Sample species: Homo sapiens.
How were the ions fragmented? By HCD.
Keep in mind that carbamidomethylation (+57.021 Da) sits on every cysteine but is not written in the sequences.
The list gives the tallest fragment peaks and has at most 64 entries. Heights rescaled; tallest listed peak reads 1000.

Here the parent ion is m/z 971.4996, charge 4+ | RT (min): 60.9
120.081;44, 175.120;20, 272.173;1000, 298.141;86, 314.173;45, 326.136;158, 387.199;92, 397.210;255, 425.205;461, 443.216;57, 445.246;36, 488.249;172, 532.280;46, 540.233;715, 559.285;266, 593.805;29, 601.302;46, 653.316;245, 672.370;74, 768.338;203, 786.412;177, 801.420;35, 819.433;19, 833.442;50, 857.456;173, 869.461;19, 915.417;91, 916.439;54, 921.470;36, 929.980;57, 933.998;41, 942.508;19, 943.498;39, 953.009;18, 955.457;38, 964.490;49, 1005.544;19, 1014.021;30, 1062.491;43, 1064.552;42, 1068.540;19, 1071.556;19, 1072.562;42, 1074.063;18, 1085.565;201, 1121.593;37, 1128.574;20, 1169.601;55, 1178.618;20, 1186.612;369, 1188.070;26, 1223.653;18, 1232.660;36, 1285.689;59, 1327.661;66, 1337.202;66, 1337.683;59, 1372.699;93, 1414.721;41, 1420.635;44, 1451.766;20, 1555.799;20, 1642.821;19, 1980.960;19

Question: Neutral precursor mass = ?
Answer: The expression (m/z − 1.00728) × 4 evaluates to 3881.969 Da.

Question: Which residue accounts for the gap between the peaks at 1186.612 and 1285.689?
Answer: They sit 99.077 apart, and that matches valine (V) (residue mass 99.068).

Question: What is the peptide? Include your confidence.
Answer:
1. (-17.03)-QDVVDLDFFTQEPLHLVSPSFLSVTIDANLATDPR (confidence 99%)

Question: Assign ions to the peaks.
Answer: y2 at 272.173, b5 at 540.233, b4 at 425.205, y11 at 1186.612, y5 at 559.285, a4 at 397.210, b6 at 653.316, b7 at 768.338, y10 at 1085.565, y7 at 786.412, y8 at 857.456, y4 at 488.249, b3 at 326.136, y13 at 1372.699, y3 at 387.199, b8 at 915.417, a3 at 298.141, y6 at 672.370, y12 at 1285.689, internal VDLD at 443.216, internal PSFLS at 532.280, internal DVV at 314.173, b12 at 1420.635, F immonium at 120.081, b9 at 1062.491, y18-H2O 2+ at 943.498, y9-NH3 at 955.457, internal PSFL at 445.246, y11 2+ at 593.805, y1 at 175.120, y10-NH3 at 1068.540, y23-NH3 2+ at 1223.653

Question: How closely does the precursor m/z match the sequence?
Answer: Error +8.5 ppm vs. calculated m/z 971.4914.

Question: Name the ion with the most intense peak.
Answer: The peak at m/z 272.173 is y2: the last 2 residues (PR), charge 1+.

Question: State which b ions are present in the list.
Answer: b3, b4, b5, b6, b7, b8, b9 and b12.